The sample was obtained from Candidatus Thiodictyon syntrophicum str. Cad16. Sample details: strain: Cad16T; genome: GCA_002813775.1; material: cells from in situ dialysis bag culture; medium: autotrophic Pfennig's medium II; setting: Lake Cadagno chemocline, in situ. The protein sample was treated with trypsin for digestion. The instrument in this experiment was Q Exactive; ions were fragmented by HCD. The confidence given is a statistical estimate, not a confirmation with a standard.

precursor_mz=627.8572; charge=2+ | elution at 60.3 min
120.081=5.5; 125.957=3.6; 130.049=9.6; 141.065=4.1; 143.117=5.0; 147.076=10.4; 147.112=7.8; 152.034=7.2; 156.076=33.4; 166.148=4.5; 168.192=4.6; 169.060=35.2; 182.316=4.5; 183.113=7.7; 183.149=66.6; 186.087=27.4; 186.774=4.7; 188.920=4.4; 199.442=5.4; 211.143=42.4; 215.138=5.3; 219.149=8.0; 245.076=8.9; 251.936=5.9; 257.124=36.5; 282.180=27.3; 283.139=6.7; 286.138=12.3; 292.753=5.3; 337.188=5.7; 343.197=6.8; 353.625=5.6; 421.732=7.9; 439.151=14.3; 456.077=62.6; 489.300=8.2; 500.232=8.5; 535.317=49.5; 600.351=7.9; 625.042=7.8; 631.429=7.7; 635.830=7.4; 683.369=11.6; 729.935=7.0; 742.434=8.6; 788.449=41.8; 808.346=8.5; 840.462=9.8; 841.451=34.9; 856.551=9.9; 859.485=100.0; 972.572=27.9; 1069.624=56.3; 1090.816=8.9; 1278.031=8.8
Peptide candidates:
  GQPLAGELSAALK (confidence 99%)
Chemical formula: C55H95N15O18
Monoisotopic mass: 1253.6980 Da
Mass error: +1.5 ppm
Protein match: Hydrolase (THSYN_20705, A0A2K8UC95)
Position in protein: 334-346
Taxon: Candidatus Thiodictyon
What each peak is:
147.112	y1
169.060	b2-NH3
186.087	b2
282.180	int PLA
283.139	b3
343.197	int LSAA
421.732	y9-NH3²⁺
489.300	y5
535.317	y11²⁺
788.449	y8
859.485	y9
972.572	y10
1069.624	y11